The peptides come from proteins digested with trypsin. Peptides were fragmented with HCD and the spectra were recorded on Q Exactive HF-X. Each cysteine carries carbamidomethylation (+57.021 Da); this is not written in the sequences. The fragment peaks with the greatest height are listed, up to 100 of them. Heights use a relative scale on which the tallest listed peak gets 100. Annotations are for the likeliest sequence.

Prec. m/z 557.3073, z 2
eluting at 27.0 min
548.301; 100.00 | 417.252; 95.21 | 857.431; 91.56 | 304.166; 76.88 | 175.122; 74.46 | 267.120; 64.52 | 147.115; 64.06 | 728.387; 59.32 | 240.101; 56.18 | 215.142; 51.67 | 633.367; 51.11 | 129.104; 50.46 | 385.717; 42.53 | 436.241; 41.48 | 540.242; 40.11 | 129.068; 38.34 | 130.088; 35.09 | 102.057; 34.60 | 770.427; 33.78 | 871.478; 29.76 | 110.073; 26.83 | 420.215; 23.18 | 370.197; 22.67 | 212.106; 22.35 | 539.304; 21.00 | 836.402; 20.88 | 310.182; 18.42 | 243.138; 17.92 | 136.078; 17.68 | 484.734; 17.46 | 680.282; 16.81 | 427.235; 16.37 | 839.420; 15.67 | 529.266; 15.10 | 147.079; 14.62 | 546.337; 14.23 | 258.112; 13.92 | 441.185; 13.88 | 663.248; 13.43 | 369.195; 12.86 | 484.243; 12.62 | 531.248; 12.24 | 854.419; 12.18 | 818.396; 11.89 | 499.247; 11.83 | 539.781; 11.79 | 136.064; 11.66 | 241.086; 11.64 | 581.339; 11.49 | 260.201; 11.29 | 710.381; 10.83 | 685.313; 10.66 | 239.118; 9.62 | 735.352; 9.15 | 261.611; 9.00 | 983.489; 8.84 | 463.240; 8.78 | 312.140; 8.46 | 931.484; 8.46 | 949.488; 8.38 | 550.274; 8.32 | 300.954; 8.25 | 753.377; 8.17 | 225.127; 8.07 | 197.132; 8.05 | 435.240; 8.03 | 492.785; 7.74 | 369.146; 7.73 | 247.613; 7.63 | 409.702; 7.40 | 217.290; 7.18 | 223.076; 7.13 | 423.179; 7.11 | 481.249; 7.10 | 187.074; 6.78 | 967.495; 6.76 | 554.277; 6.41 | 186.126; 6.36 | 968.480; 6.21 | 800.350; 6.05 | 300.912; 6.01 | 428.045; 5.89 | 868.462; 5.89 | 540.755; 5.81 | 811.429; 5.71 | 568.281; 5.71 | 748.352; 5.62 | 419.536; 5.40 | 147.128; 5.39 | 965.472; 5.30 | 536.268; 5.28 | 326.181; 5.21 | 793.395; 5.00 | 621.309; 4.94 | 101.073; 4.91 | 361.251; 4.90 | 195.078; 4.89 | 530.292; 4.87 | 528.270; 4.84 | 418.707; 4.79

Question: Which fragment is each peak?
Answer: 147.115 y1 +K; 260.201 y2 +L; 361.251 y3 +T; 546.337 y5 +AN; 633.367 y6 +S; 770.427 y7 +H; 385.717 y7^2; 871.478 y8 +T; 436.241 y8^2; 492.785 y9^2 +L; 243.138 b2 +EL; 481.249 b4 +TH; 568.281 b5 +S; 854.419 b8 +ANT; 967.495 b9 +L; 129.104 y1-H2O; 130.088 y1-NH3; 427.235 y8-H2O^2; 225.127 b2-H2O; 463.240 b4-H2O; 550.274 b5-H2O; 621.309 b6-H2O; 735.352 b7-H2O; 836.402 b8-H2O; 418.707 b8-H2O^2; 949.488 b9-H2O; 102.057 a1; 215.142 a2; 548.301 parent-H2O^2; 110.073 immonium H

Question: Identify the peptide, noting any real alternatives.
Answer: ELTHSANTLK
Certainty: 0.99
Not ruled out: nothing close

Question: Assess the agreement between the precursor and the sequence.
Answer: Compared with the calculated m/z (557.2986), the error amounts to +15.7 ppm.

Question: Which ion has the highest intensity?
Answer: The signal at m/z 548.301 corresponds to parent-H2O^2, namely the whole peptide after loss of water.